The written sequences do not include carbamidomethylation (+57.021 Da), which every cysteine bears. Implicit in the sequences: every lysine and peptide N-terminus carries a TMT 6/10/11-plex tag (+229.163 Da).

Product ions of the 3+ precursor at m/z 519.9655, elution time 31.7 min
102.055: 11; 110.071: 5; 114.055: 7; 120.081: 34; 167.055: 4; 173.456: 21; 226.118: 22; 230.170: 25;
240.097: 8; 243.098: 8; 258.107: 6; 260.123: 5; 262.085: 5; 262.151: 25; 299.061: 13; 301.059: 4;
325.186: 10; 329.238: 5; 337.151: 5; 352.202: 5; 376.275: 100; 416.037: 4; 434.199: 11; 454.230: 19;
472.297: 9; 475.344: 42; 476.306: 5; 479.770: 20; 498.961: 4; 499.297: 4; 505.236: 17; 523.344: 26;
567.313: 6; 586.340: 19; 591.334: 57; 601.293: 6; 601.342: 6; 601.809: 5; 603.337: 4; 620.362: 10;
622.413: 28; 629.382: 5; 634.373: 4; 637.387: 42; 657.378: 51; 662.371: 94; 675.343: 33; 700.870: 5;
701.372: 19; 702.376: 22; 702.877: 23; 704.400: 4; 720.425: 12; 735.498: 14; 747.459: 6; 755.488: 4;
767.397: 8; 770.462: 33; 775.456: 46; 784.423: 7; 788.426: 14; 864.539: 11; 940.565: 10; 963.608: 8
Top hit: ELNALIGLAGDSR (confident)
Precursor mass error: +1.4 ppm
Matched intensity: 29%
Bond coverage: 9 of 12
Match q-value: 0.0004
From protein: EF-hand calcium-binding domain-containing protein 14 (EFCAB14, O75071)
Location: 6-18
Taxon: Homo sapiens
Precursor neutral mass: 1556.875 Da
Annotation: Imm-E 102.06; intact tag 230.17; y2+ 262.15; y4+ 434.20; b2+ 472.30; y5+ 505.24; b3+ 586.34; y12-H2O++ 591.33; y6-NH3+ 601.29; a4+ 629.38; b4+ 657.38; y7+ 675.34; b5+ 770.46; y8+ 788.43; b7+ 940.57

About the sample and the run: Sample: Homo sapiens. Conditions of this sample: material: sperm from semen; clinical group: normal. Protein cleavage by trypsin. The spectra come from Orbitrap Fusion, and fragmentation was by HCD.